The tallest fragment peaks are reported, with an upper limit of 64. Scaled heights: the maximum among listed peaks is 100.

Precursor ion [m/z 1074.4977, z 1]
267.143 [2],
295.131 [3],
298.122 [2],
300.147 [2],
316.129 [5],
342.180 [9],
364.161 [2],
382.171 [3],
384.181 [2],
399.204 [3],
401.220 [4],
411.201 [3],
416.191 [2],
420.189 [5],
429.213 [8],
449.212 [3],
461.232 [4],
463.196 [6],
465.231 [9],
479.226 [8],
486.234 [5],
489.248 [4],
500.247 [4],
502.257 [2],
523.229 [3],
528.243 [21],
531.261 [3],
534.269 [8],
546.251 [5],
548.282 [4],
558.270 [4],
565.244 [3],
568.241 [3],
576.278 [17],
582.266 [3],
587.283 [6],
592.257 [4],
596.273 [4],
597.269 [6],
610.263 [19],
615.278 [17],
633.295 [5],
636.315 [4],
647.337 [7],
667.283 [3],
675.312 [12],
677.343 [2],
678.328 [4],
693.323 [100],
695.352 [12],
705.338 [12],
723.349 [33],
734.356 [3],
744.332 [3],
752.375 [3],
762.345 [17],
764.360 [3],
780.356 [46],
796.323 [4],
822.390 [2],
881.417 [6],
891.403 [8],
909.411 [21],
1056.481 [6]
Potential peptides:
* FFSPMLGEF: firm
Mods: none | Calculated mass: 1073.4892 Da | Mass error: +1.1 ppm | Cleavages seen: 6 of 8 | Organism: Homo sapiens | Precursor neutral mass: 1073.490 Da | Residues whose order the peaks leave open: F1-S3
Marked peaks: y6 693.323; b6 723.349; b8 909.411; int. PMLGE 528.243; b5 610.263; y6-H2O 675.312; b6-H2O 705.338; a6 695.352; int. PML 342.180; y4 465.231; b8-H2O 891.403; b4 479.226; int. SPML 429.213; p-H2O 1056.481; a8 881.417; int. FSPM 463.196; int. SPM 316.129; b5-H2O 592.257; y5 596.273; int. PMLG 399.204; y2 295.131; b3 382.171; a5 582.266; int. SPM-H2O 298.122; a2 267.143

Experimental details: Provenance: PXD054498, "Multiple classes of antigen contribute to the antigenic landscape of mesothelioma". Source organism: Homo sapiens. The sample: material: pleural effusion cells; clinical group: epithelioid malignant pleural mesothelioma; extract: HLA class I peptides (W6/32 immunoprecipitation). The samples were not digested with a protease. The experiment used Bruker Daltonics timsTOF series as its mass spectrometer.